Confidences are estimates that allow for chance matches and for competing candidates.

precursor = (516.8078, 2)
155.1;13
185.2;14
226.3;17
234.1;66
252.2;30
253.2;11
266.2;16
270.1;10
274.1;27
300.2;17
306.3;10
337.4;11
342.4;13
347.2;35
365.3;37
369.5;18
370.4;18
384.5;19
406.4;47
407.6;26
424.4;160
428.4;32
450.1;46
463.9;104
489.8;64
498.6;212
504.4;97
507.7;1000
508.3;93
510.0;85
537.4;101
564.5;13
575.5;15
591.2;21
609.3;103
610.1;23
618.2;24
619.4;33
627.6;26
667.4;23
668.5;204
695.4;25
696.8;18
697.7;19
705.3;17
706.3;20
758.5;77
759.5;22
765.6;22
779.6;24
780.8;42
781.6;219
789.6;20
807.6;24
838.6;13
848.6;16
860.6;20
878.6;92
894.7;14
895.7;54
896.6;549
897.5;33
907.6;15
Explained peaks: 226.3 is y_2+ +AK(+8); 424.4 is y_4+ +PT; 537.4 is y_5+ +L; 668.5 is y_6+ +M; 781.6 is y_7+ +I; 896.6 is y_8+ +D; 252.2 is b_2+ +K(+8)D; 365.3 is b_3+ +I; 609.3 is b_5+ +ML; 807.6 is b_7+ +PT; 878.6 is b_8+ +A; 406.4 is y_4-H2O+; 347.2 is b_3-H2O+; 779.6 is a_7+; 507.7 is p-H2O++; 897.5 is y_8+ 13C
Rank 1: K(+8)DIMLPTAK(+8)
Confidence: 99%
Also possible: -
Modified residues: a heavy SILAC label on K1 and a heavy SILAC label on K9
Mass error: -0.9 ppm
Matched intensity: 62%
From protein: DAHP synthetase-chorismate mutase (NWMN_1630, A0A0H3K927)
Position in protein: 301-309
Residues whose order the peaks leave open: P6-T7

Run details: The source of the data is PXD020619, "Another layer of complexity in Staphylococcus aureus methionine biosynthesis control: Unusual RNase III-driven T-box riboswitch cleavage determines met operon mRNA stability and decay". Organism of origin: Staphylococcus aureus subsp. aureus str. Newman. Recorded for this sample: strain: Newman; material: cells; medium: chemically defined medium without methionine; treatment: methionine addition after methionine deprivation; dose: 10 mM methionine. Cleaved with trypsin. The fragment scans are low resolution (about ±0.5 m/z).